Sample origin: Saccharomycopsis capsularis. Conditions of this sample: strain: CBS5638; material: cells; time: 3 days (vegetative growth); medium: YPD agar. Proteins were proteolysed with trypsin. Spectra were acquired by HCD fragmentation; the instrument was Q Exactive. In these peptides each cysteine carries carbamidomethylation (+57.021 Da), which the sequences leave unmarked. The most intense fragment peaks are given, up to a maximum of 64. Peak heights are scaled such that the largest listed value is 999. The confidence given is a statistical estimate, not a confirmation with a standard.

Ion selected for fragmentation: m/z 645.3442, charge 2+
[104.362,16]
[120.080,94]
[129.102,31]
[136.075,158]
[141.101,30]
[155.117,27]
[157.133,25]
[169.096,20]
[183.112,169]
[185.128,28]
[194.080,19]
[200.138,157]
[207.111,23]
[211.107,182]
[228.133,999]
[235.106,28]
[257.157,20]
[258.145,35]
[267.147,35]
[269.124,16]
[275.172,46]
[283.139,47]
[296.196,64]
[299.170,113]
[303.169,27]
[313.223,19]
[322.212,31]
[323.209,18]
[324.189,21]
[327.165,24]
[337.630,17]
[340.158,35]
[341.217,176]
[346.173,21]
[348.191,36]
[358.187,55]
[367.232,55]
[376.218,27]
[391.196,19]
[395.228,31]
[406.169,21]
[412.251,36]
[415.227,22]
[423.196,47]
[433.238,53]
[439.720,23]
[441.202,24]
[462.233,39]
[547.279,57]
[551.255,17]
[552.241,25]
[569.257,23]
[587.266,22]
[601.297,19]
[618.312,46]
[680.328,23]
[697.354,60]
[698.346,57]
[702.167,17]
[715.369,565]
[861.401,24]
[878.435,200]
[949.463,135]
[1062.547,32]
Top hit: LNIAYPANGTQK [99%]
Mods: none
Chemical formula: C57H92N16O18
Mass error: -2.9 ppm
Explained intensity: 81%
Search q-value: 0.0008
Neutral mass: 1288.674 Da
Residues the ladder does not order: L1-N2, Q11-K12
Peak labels:
- b2, 228.133
- y7, 715.369
- y8, 878.435
- b2-NH3, 211.107
- b3, 341.217
- immonium Y, 136.075
- a2, 200.138
- y9, 949.463
- NIA internal, 299.170
- y7-H2O, 697.354
- y7-NH3, 698.346
- y5, 547.279
- y7++, 358.187
- y4, 433.238
- PAN internal, 283.139
- y2, 275.172
- y6, 618.312
- NIAY internal, 462.233
- IAY internal, 348.191
- b4, 412.251
- PANG internal, 340.158
- y2-NH3, 258.145
- y10, 1062.547
- b4-NH3, 395.228
- y1-H2O, 129.102
- PA-CO internal, 141.101
- IA internal, 185.128
- AY internal, 235.106
- y3, 376.218
- IA-CO internal, 157.133
- y8-NH3, 861.401
- AY-CO internal, 207.111
- y8++, 439.720
- y4-H2O, 415.227
- b3-NH3, 324.189
- PA internal, 169.096
- y2-H2O, 257.157
- y6-NH3, 601.297
- a3, 313.223
- b3-H2O, 323.209